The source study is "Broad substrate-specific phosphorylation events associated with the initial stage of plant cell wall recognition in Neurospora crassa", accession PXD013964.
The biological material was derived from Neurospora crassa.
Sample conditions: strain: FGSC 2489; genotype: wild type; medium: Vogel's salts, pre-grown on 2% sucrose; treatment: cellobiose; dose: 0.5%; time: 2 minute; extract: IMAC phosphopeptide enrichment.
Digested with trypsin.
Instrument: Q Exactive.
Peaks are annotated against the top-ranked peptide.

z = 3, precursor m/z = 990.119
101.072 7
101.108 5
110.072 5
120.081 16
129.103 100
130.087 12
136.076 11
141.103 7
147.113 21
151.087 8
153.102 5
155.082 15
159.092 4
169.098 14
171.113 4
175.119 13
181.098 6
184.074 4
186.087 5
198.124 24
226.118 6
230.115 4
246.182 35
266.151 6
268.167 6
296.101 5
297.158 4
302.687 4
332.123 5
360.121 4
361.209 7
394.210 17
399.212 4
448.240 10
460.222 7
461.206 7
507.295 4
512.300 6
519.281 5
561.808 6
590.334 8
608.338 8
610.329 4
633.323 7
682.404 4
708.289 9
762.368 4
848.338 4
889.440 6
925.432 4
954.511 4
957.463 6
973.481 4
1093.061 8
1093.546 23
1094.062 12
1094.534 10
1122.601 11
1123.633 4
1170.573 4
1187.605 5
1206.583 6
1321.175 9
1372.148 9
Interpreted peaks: 147.113 -> y1 +K, 246.182 -> y2 +V, 361.209 -> y3 +D, 448.240 -> y4 +S, 519.281 -> y5 +A, 633.323 -> y6 +N, 762.368 -> y7 +E, 925.432 -> y8 +Y, 129.103 -> y1-H2O, 130.087 -> y1-NH3, 198.124 -> b2-H2O, 460.222 -> b4-H2O, 461.206 -> b4-NH3, 973.481 -> b10-H2O, 889.440 -> b17-H3PO4++, 101.108 -> a1, 957.463 -> precursor-H3PO4+++, 230.115 -> int. ASA, 120.081 -> F immonium, 136.076 -> Y immonium
What it could be: {"KSFDASAANVRPFSEST[Phospho]PAYENASDVK": 0.30, "KS[Phospho]FDASAANVRPFSESTPAYENASDVK": 0.25, "KSFDASAANVRPFSES[Phospho]TPAYENASDVK": 0.15, "KSFDAS[Phospho]AANVRPFSESTPAYENASDVK": 0.10}
These differ only in where the modification sits.
Observed mass: 2967.335 Da